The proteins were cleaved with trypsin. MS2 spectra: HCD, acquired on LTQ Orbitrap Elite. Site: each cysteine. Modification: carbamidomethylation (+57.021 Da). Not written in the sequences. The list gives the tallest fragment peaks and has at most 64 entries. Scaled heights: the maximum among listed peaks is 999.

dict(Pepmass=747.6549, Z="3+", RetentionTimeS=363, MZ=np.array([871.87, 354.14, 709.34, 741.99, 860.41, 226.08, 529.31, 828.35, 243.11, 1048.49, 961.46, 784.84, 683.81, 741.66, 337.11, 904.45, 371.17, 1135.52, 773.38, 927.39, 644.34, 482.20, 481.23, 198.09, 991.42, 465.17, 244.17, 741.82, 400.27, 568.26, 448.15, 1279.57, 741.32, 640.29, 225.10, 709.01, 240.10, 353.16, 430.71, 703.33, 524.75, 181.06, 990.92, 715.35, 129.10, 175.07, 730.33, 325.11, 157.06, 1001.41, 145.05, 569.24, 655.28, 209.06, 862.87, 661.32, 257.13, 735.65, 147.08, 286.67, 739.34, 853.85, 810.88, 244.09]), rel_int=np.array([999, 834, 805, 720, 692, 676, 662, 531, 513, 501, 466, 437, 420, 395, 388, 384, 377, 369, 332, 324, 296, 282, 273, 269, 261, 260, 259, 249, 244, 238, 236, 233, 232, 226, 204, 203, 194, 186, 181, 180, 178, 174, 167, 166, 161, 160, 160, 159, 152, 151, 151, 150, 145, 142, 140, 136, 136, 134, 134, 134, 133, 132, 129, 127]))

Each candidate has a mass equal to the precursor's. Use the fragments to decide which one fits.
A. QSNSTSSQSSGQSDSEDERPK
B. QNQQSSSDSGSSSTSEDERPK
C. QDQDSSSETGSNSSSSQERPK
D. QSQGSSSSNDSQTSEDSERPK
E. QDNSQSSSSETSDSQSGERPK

B = QNQQSSSDSGSSSTSEDERPK. In terms of matched b and y ions, the counts are 7 for A, 21 for B, 4 for C, 7 for D and 4 for E.

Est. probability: 0.99
Labelled peaks:
129.10 → y(1)-H2O
147.08 → internal SS-CO
157.06 → internal SS-H2O
175.07 → internal SS
225.10 → b(2)-H2O
226.08 → b(2)-NH3
243.11 → b(2)
244.17 → y(2)
257.13 → internal QQ
353.16 → b(3)-H2O
354.14 → b(3)-NH3
371.17 → b(3)
400.27 → y(3)
430.71 → y(7)++
482.20 → b(4)-NH3
524.75 → y(9)++
529.31 → y(4)
568.26 → y(10)++
569.24 → b(5)-NH3
640.29 → y(12)++
644.34 → y(5)
655.28 → b(6)-H2O
683.81 → y(13)++
741.32 → y(14)++
741.82 → y(14)++ isotope
741.99 → parent-NH3+++
773.38 → y(6)
784.84 → y(15)++
828.35 → y(16)++
860.41 → y(7)
862.87 → y(17)-H2O++
871.87 → y(17)++
927.39 → y(18)-NH3++
961.46 → y(8)
990.92 → y(19)-H2O++
991.42 → y(19)-NH3++
1048.49 → y(9)
1135.52 → y(10)
1279.57 → y(12)